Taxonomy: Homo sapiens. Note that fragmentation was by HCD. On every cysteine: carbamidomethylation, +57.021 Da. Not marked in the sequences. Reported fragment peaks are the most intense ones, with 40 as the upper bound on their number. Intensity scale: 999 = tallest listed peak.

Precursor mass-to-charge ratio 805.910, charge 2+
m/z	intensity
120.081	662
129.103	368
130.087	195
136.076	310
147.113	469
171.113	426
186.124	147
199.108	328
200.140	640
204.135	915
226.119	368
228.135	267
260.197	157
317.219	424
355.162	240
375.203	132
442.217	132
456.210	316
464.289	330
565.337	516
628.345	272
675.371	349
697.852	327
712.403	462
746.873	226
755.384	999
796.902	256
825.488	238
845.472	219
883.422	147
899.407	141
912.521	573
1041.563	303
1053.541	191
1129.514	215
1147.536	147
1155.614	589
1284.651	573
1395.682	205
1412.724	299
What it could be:
* TPQENESLFTFLGK	confident
Modifications: none
Share of listed intensity explained: 80%
Species: Homo sapiens
Measured neutral mass: 1609.805 Da
Assignments:
ion	m/z
y1	147.113
y2	204.135
y3	317.219
y4	464.289
y5	565.337
y6	712.403
y7	825.488
y8	912.521
y9	1041.563
y10	1155.614
y11	1284.651
y12	1412.724
y13++	755.384
b2	199.108
b4	456.210
b8	899.407
b10	1147.536
y1-H2O	129.103
y1-NH3	130.087
y2-H2O	186.124
y12-NH3	1395.682
y12-H2O++	697.852
y13-NH3++	746.873
b10-H2O	1129.514
a2	171.113
p-H2O++	796.902
internal PQ	226.119
internal PQE	355.162
immonium F	120.081